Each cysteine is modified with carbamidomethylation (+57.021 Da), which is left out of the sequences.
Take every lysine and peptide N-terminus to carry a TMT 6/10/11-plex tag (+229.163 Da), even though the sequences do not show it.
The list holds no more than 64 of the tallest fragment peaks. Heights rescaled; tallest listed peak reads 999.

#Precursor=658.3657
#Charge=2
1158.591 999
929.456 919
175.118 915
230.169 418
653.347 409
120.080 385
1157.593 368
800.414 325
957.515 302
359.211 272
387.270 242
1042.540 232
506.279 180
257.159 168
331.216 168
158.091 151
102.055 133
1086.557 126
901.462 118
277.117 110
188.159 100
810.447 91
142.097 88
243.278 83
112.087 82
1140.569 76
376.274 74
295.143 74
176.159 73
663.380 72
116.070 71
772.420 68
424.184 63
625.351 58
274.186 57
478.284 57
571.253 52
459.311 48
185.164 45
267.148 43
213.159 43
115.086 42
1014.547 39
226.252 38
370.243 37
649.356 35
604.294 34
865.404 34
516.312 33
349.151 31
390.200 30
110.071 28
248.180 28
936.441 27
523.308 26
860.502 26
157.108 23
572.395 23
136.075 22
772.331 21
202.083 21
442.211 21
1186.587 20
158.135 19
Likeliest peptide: EFFFEIVR (near certain, 99%)
PTMs: only the fixed ones
Molecular formula: C62[13C]4H95N12[15N]O15
Calculated mass: 1314.7175 Da
Intensity explained: 72%
Cleavages seen: 7 of 7
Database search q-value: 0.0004
Protein's organism: Nematostella vectensis
Order not shown by the fragments: none
Peak annotations: 175.118 -> y1; 274.186 -> y2; 387.270 -> y3; 516.312 -> y4; 663.380 -> y5; 810.447 -> y6; 957.515 -> y7; 359.211 -> b1; 506.279 -> b2; 653.347 -> b3; 800.414 -> b4; 929.456 -> b5; 1042.540 -> b6; 157.108 -> y1-H2O; 158.091 -> y1-NH3; 257.159 -> y2-NH3; 370.243 -> y3-NH3; 331.216 -> a1; 478.284 -> a2; 625.351 -> a3; 772.420 -> a4; 901.462 -> a5; 1014.547 -> a6; 649.356 -> precursor-H2O(2+); 185.164 -> internal-IV-CO; 213.159 -> internal-IV; 267.148 -> internal-FF-CO; 277.117 -> internal-FE; 295.143 -> internal-FF; 390.200 -> internal-FEI; 424.184 -> internal-FFE; 442.211 -> internal-FFF; 571.253 -> internal-FFFE; 102.055 -> Imm-E; 112.087 -> Imm-R-NH3; 120.080 -> Imm-F; 230.169 -> intact tag

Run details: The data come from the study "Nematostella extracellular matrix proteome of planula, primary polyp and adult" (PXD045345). Material from Nematostella vectensis was analysed. The sample: material: decellularized mesoglea (extracellular matrix). Enzymatic digestion was performed using trypsin. The measurements were made on Q Exactive.